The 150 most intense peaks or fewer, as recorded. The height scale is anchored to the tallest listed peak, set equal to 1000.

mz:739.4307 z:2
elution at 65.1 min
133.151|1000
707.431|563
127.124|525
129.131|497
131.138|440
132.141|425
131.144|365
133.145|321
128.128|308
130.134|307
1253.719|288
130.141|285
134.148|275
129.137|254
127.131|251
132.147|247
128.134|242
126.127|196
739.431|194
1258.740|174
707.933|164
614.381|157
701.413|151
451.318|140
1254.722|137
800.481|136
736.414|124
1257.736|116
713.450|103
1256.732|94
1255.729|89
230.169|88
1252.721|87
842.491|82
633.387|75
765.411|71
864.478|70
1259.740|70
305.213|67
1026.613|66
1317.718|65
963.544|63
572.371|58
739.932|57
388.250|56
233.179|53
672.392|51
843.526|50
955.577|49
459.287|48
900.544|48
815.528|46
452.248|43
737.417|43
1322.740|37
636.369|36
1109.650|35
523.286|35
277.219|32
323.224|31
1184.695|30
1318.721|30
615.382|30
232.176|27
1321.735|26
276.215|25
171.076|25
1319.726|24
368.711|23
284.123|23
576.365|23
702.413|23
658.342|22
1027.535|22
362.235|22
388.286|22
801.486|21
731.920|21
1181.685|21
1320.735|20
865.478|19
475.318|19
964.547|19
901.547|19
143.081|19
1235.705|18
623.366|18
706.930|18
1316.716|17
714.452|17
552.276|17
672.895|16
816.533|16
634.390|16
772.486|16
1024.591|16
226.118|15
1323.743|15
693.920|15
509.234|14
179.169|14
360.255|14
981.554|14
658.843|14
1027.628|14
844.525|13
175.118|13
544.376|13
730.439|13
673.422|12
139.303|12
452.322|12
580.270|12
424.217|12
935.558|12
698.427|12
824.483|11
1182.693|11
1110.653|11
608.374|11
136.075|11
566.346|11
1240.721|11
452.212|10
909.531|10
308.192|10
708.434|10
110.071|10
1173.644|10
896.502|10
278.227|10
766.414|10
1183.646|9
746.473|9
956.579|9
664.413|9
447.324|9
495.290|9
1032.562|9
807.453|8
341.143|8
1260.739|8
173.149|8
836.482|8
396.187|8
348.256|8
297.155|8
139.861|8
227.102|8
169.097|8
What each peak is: reporter at 126.13 | reporter at 127.12 | reporter at 127.13 | reporter at 128.13 | reporter at 128.13 | reporter at 129.13 | reporter at 129.14 | reporter at 130.13 | reporter at 130.14 | reporter at 131.14 | reporter at 131.14 | reporter at 132.14 | reporter at 132.15 | reporter at 133.15 | reporter at 133.15 | reporter at 134.15 | imm Y at 136.08 | cleaved tag at 305.21 | y1 at 451.32 | b1 at 452.25 | y1 iso1 at 452.32 | b2-64 at 459.29 | a2 at 495.29 | b2 at 523.29 | b3-64 at 572.37 | a3 at 608.37 | y2 at 614.38 | y2 iso1 at 615.38 | b3 at 636.37 | b4-64 at 701.41 | b4-64 iso1 at 702.41 | precursor-64(2+) at 707.43 | precursor-64(2+) iso1 at 707.93 | precursor-64(2+) iso2 at 708.43 | y3 at 713.45 | y3 iso1 at 714.45 | a4 at 737.42 | precursor(2+) at 739.43 | precursor(2+) iso1 at 739.93 | b4 at 765.41 | b4 iso1 at 766.41 | b5-64 at 800.48 | b5-64 iso1 at 801.49 | y4-18 at 824.48 | a5 at 836.48 | y4 at 842.49 | b5 at 864.48 | b5 iso1 at 865.48 | y5 at 955.58 | y5 iso1 at 956.58 | b6-64 at 963.54 | b6-64 iso1 at 964.55 | y6 at 1026.61 | b6 at 1027.54
Rank 1: (+304.21)-M(+15.99)ALEVYK(+304.21), 0.99
Modified residues: a TMTpro tag on the N-terminus, oxidation on M1 and a TMTpro tag on K7 | Molecular formula: C55[13C]14H114N10[15N]4O18S | Theoretical neutral mass: 1476.8507 Da | Share of listed intensity explained: 74% | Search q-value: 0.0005 | Protein match: C4b-binding protein alpha chain (C4BPA, P04003) | Residues: 567-573 | Protein's organism: Homo sapiens | Order taken from the database: none

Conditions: Material from Homo sapiens was analysed. The enzyme used for digestion was trypsin. For these measurements the instrument was Orbitrap Exploris 480 and fragmentation was done by HCD.